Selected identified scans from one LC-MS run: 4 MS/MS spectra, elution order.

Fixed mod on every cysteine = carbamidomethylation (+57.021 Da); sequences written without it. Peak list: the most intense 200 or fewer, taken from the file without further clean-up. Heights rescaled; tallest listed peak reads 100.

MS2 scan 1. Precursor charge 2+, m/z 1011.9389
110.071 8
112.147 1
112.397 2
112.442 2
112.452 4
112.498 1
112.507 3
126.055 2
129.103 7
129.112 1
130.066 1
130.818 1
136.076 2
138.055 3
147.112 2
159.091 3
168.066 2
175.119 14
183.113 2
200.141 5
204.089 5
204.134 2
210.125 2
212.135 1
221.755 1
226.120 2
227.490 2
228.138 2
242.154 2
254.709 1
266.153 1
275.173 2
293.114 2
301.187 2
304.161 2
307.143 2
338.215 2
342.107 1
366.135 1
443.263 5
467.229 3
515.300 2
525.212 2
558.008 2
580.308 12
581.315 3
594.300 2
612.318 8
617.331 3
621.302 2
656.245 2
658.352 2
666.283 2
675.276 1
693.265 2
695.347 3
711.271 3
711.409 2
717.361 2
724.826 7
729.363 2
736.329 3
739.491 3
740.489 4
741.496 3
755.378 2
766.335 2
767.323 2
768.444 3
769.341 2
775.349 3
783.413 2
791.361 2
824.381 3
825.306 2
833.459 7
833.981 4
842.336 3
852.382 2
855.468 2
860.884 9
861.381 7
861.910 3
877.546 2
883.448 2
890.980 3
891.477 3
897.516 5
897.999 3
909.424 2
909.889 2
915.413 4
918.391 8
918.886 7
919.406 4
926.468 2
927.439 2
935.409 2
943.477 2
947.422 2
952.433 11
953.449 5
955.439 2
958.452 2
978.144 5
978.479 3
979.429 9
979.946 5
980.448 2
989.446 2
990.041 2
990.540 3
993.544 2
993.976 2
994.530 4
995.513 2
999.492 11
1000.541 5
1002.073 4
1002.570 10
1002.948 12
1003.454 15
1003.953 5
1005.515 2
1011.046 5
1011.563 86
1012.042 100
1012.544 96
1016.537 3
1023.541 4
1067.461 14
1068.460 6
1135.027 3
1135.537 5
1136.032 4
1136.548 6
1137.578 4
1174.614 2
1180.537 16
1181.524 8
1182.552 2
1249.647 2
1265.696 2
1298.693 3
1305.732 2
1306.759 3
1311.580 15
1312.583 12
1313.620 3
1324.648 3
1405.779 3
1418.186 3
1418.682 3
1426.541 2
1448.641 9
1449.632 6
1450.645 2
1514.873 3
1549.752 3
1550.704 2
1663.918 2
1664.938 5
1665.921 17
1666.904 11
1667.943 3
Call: WN(deam)GNTHMIDQEDLYER isolated at M+1 - 0.90
Modified residues: deamidation on N2
Order taken from the database: G3-N4
Fragment ions:
imm(H): 110.071
imm(R): 129.112
imm(Y): 136.076
imm(W): 159.091
y(1): 175.119
y(2): 304.161
b(3)-NH3: 342.107
y(3): 467.229
y(4): 580.308
y(4) 13C: 581.315
b(6)-H2O: 693.265
y(5): 695.347
b(6): 711.271
y(11)^2+: 724.826
y(12)-H2O^2+: 766.335
y(12)^2+: 775.349
y(6): 824.381
b(7)-NH3: 825.306
b(7): 842.336
y(14)-NH3^2+: 852.382
y(14)^2+: 860.884
y(14)^2+ 13C: 861.381
y(15)-NH3^2+: 909.889
y(15)^2+: 918.391
y(15)^2+ 13C: 918.886
y(7)-NH3: 935.409
y(7): 952.433
y(8): 1067.461
y(8) 13C: 1068.460
y(9): 1180.537
y(10): 1311.580
y(10) 13C: 1312.583
y(11): 1448.641
y(11) 13C: 1449.632
y(11) 13C2: 1450.645

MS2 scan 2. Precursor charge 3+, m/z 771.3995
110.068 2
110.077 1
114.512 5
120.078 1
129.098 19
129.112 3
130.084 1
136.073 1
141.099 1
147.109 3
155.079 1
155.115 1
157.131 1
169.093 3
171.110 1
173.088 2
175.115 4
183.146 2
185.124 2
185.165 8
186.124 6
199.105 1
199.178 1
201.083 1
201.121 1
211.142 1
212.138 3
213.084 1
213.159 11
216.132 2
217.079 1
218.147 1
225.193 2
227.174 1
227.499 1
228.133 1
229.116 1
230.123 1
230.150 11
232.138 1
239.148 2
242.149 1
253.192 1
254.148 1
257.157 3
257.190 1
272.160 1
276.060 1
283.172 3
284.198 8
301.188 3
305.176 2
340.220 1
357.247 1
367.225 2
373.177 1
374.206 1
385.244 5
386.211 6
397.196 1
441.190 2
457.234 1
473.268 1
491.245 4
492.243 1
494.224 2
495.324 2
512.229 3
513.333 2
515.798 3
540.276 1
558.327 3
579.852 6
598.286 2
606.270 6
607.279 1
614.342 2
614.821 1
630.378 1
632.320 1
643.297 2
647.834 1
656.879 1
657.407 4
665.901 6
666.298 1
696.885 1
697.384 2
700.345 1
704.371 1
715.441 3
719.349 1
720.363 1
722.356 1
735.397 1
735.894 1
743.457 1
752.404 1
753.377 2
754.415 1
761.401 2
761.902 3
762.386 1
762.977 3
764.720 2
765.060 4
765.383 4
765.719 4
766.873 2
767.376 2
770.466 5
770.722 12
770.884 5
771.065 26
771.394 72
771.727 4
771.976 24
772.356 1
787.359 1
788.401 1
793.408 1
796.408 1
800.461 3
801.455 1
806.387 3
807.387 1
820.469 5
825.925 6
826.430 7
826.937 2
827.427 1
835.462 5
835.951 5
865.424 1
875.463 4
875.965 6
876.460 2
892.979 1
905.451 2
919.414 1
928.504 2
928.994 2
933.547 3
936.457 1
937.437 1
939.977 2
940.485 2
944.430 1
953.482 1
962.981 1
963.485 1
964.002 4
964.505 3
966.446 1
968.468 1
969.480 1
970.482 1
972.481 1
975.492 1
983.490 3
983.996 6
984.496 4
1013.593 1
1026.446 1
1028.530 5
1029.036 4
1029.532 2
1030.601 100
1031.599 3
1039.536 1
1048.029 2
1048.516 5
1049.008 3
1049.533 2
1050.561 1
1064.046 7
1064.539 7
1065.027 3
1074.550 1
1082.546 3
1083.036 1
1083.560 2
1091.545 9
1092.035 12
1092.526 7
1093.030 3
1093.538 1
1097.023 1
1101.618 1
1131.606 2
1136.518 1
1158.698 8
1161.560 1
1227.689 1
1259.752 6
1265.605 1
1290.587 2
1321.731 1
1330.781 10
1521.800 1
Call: GKAEAADLRPGDIIVSIN(deam)GESAK - 0.90
Modified residues: deamidation on N18
Error: -10.9 ppm
Order taken from the database: G1-K2, L8-D12, A22-K23
Fragment ions:
b(3)-H2O^2+: 120.078
imm(R): 129.112
y(1)-NH3: 130.084
b(2)-NH3: 169.093
b(2): 186.124
y(2)-NH3: 201.121
y(2): 218.147
b(3)-H2O: 239.148
b(3): 257.157
y(3): 305.176
b(5): 457.234
y(5): 491.245
y(6): 606.270
y(12)-H2O^2+: 614.821
b(7): 643.297
b(13)^2+: 647.834
b(14)^2+: 704.371
y(7): 719.349
y(8): 806.387
y(8) 13C: 807.387
y(16)^2+: 835.462
y(17)^2+: 892.979
y(9): 905.451
y(18)^2+: 928.504
b(19)^2+: 939.977
b(19)^2+ 13C: 940.485
y(19)^2+: 964.002
y(19)^2+ 13C: 964.505
y(20)^2+: 1028.530
y(20)^2+ 13C: 1029.036
y(20)^2+ 13C2: 1029.532
b(21)-NH3^2+: 1039.536
b(21)^2+: 1048.029
b(11)-NH3: 1049.533
y(21)^2+: 1064.046
y(21)^2+ 13C: 1064.539
b(22)-H2O^2+: 1074.550
y(11): 1131.606

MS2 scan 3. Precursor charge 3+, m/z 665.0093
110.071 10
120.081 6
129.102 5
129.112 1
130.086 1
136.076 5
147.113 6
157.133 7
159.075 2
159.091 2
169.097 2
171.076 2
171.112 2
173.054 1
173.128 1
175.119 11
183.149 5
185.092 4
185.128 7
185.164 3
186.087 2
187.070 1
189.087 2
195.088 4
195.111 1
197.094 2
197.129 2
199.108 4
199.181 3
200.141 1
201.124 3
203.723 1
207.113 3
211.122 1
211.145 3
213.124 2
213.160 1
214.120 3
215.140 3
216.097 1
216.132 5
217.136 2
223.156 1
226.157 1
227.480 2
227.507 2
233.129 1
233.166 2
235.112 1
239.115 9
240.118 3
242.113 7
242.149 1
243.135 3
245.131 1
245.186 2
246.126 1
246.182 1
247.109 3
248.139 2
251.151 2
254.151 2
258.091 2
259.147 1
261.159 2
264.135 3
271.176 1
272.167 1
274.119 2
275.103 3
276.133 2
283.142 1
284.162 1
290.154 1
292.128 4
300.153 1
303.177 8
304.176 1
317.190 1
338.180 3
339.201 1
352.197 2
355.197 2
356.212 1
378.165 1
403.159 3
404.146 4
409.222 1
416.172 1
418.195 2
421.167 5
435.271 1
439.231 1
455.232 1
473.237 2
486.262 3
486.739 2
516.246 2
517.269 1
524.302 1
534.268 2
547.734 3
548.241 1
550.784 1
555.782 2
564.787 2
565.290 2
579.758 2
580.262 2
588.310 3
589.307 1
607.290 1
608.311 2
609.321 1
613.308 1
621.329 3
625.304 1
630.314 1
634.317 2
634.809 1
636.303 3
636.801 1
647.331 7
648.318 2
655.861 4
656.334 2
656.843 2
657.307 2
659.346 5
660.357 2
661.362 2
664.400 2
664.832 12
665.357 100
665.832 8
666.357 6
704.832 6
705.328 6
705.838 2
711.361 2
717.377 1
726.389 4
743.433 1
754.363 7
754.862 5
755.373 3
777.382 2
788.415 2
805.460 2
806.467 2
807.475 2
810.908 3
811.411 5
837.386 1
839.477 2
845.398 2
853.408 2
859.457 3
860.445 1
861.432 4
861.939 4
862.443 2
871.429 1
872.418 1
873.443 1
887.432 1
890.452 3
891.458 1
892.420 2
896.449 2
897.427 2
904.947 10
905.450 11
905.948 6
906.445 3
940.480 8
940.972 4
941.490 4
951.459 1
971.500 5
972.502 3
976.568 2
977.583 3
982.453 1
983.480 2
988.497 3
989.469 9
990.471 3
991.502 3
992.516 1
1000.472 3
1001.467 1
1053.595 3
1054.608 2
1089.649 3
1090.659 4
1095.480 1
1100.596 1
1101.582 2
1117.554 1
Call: LASTLVHLGEYQAAVDGAR plus a sodium ion in place of a proton (+21.982 Da), site not determined - 0.90
Fragment ions:
imm(H): 110.071
imm(R): 129.112
imm(Y): 136.076
a(2): 157.133
y(1): 175.119
b(2): 185.128
AAV internal: 242.149
b(3)-H2O: 254.151
y(3): 303.177
b(4)-H2O: 355.197
y(5): 517.269
y(11)^2+: 579.758
y(11)^2+ 13C: 580.262
y(6): 588.310
y(12)^2+: 636.303
y(12)^2+ 13C: 636.801
y(7): 659.346
y(13)^2+: 704.832
y(13)^2+ 13C: 705.328
y(14)^2+: 754.363
y(14)^2+ 13C: 754.862
b(15)^2+: 788.415
y(15)^2+: 810.908
y(15)^2+ 13C: 811.411
y(16)^2+: 861.432
y(16)^2+ 13C: 861.939
y(16)^2+ 13C2: 862.443
y(17)^2+: 904.947
y(17)^2+ 13C: 905.450
y(17)^2+ 13C2: 905.948
y(17)^2+ 13C3: 906.445

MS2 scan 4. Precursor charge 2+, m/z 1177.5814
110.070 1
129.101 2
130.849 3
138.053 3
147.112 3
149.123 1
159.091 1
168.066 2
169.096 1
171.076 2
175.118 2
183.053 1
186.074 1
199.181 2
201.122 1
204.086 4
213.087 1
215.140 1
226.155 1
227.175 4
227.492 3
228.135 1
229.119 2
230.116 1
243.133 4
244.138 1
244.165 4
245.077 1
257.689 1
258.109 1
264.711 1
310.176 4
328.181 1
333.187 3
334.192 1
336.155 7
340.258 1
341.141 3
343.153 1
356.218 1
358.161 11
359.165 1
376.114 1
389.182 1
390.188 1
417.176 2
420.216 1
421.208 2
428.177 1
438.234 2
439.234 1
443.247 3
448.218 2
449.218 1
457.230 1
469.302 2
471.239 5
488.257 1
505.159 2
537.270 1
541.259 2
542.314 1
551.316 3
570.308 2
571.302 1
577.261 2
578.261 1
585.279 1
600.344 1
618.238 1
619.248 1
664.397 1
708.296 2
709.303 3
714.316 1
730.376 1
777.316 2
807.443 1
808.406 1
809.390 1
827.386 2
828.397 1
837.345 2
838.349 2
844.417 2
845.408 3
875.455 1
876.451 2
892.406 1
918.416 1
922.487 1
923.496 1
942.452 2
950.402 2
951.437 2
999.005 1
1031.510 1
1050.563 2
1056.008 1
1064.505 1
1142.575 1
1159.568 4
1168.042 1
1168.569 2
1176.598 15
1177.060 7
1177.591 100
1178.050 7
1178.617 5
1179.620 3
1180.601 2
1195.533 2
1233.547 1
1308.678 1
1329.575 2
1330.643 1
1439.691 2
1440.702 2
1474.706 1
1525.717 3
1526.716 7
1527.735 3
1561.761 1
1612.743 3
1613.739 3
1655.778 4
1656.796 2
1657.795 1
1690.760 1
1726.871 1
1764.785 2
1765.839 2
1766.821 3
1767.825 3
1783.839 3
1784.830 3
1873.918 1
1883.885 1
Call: LEDLVQESMEEKEELLQYK isolated at M+1 - 0.98
Modified residues: none
Order taken from the database: L1-E2
Fragment ions:
y(1)-H2O: 129.101
y(1): 147.112
a(2): 215.140
b(2): 243.133
b(2) 13C: 244.138
y(2): 310.176
ELL internal: 356.218
b(3): 358.161
b(3) 13C: 359.165
y(3)-NH3: 421.208
y(3): 438.234
y(3) 13C: 439.234
a(4): 443.247
EDLV internal: 457.230
b(4): 471.239
a(5): 542.314
y(4): 551.316
b(5): 570.308
y(5): 664.397
b(7)-H2O: 809.390
y(14)^2+: 892.406
y(7): 922.487
y(7) 13C: 923.496
y(8): 1050.563
y(17)^2+: 1056.008
parent-NH3^2+: 1168.569
y(10): 1308.678
y(11): 1439.691
y(11) 13C: 1440.702
y(12): 1526.716
y(13): 1655.778
y(14)-H2O: 1765.839
y(14)-NH3: 1766.821
y(14)-NH3 13C: 1767.825
y(14): 1783.839
b(15)-H2O: 1784.830

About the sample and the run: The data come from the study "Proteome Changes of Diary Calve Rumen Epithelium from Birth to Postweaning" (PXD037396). The material is from Bos taurus. The study follows how the rumen epithelium of dairy calves changes in protein make-up from birth to after weaning. Male Holstein calves were sampled at day 0, 30, 60 and 90 of age, five per age. Their rumen epithelium was profiled by label-free shotgun proteomics. The sample: strain: Holstein; material: rumen epithelium. Digestion protease: trypsin. MS2 spectra: HCD, acquired on Q Exactive HF.